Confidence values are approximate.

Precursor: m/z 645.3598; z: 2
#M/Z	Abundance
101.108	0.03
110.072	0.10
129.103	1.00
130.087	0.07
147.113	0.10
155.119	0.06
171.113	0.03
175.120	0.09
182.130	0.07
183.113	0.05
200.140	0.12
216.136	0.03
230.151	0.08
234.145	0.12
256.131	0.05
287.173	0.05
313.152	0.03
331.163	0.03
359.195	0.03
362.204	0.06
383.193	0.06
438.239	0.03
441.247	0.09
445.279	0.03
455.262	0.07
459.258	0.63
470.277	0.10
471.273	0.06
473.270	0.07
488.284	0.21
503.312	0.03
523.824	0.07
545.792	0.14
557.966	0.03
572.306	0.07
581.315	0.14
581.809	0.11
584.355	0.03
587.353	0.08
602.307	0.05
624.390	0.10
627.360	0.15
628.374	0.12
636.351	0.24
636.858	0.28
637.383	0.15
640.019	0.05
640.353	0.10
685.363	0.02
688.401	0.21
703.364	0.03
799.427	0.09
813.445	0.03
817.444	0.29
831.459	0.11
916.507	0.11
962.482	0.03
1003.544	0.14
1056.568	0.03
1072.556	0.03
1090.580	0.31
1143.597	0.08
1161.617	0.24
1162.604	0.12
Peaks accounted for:
m/z 147.113: y1+ +K
m/z 234.145: y2+ +S
m/z 362.204: y4+ +GA
m/z 459.258: y5+ +P
m/z 587.353: y6+ +K
m/z 688.401: y7+ +T
m/z 817.444: y8+ +E
m/z 916.507: y9+ +V
m/z 1003.544: y10+ +S
m/z 1090.580: y11+ +S
m/z 545.792: y11++
m/z 1161.617: y12+ +A
m/z 581.315: y12++
m/z 200.140: b2+ +KA
m/z 287.173: b3+ +S
m/z 473.270: b5+ +SV
m/z 703.364: b7+ +ET
m/z 831.459: b8+ +K
m/z 1056.568: b11+ +PGA
m/z 1143.597: b12+ +S
m/z 572.306: b12++
m/z 129.103: y1-H2O+
m/z 130.087: y1-NH3+
m/z 216.136: y2-H2O+
m/z 441.247: y5-H2O+
m/z 799.427: y8-H2O+
m/z 1072.556: y11-H2O+
m/z 182.130: b2-H2O+
m/z 183.113: b2-NH3+
m/z 455.262: b5-H2O+
m/z 813.445: b8-H2O+
m/z 101.108: a1+
m/z 445.279: a5+
m/z 636.351: p-H2O++
m/z 230.151: int(TK)
m/z 313.152: int(PGAS)
m/z 359.195: int(ETK)
m/z 636.858: p-H2O++ iso1
Likeliest peptide: KASSVETKPGASK (prob. 99%)
Modified residues: none
Molecular formula: C54H96N16O20
Monoisotopic mass: 1288.6987 Da
Intensity explained: 73%
Backbone bonds with an ion: 11 of 12
From protein: Histone H1.1 (H1-1, Q02539)
Position in protein: 113-125

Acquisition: Species sampled: Homo sapiens. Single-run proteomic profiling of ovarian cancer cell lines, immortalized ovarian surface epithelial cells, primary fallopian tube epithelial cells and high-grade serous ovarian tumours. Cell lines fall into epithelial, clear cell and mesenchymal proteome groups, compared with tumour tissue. The sample was digested using trypsin. Fragmentation type: HCD.